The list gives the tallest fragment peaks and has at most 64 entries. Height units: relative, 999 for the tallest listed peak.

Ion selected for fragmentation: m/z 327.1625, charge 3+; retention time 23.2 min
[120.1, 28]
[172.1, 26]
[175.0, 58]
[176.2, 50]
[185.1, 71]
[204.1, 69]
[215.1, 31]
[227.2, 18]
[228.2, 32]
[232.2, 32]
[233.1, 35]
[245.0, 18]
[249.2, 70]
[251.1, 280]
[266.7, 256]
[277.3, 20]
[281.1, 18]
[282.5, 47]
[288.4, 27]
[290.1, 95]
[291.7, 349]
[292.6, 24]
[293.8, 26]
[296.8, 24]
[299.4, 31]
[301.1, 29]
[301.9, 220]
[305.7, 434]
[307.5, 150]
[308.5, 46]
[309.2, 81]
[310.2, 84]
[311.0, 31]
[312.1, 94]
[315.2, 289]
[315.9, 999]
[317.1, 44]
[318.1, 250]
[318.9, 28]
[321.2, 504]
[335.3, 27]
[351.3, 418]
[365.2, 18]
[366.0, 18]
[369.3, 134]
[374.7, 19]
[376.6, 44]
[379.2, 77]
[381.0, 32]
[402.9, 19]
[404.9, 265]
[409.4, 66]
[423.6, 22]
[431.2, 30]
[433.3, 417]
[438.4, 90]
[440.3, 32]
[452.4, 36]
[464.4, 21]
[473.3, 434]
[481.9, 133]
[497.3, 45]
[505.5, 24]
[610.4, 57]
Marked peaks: 172.1 (b2), 175.0 (y1), 232.2 (y2), 266.7 (y4++), 318.1 (b3-NH3), 321.2 (prec-H2O+++), 351.3 (y3-H2O), 369.3 (y3), 404.9 (y6++), 433.3 (y7++)
Hits:
#1 NGYLYHGR	near certain
PTMs: none
Chemical formula: C44H62N14O12
Calculated monoisotopic mass: 978.4672 Da
Explained intensity: 31%
Precursor neutral mass: 978.466 Da
Stretches of unproven order: Y3-L4

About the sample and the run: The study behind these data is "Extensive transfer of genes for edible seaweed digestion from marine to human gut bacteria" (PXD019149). The specimen is from Bacteroides thetaiotaomicron. Cells harvested in mid-exponential phase; soluble proteome by sonication, then SDS-PAGE with 10 gel slices and trypsin digestion; nano-UPLC C18 reversed-phase on LTQ-Orbitrap. Recorded for this sample: strain: 3731. Enzymatic digestion was performed using trypsin. The instrument was LTQ Orbitrap Classic, and the fragmentation method was CID. Fragment m/z values are accurate only to about 0.5.